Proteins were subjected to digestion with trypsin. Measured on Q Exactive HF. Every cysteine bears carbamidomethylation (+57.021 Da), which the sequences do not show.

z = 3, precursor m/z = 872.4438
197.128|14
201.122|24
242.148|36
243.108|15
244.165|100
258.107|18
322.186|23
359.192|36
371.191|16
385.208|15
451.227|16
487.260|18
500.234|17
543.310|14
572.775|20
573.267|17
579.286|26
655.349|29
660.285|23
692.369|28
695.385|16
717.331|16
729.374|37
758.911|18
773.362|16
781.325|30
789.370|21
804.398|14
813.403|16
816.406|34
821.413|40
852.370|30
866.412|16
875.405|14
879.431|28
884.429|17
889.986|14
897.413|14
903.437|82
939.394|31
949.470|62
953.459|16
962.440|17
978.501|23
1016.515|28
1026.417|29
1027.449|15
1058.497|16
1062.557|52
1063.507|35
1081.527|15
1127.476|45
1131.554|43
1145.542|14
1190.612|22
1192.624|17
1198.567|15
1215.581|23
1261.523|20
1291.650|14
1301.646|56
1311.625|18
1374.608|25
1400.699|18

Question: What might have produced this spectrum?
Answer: LQEESTTLNQAVGLDISSGEAIDPK
Conf.: high, 99%
Not ruled out: none

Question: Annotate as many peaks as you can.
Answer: 242.15 b2+ | 244.17 y2+ | 258.11 internal GEA | 359.19 y3+ | 371.19 b3+ | 385.21 internal VGLD | 500.23 b4+ | 543.31 y5+ | 729.37 y7+ | 816.41 y8+ | 884.43 b8-H2O+ | 903.44 y9+ | 1016.52 y10+ | 1131.55 y11+ | 1198.57 b11-NH3+ | 1215.58 b11+ | 1301.65 y13+

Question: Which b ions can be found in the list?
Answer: b2, b3, b4 and b11.

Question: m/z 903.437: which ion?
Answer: That's y9+ at m/z 903.437, in other words the last 9 residues (SSGEAIDPK), charge 1+.

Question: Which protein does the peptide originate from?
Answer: T-complex protein 1 subunit zeta (100116924, A0A7M7G7V0), residues 466 to 490.

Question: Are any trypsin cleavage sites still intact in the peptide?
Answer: There are none.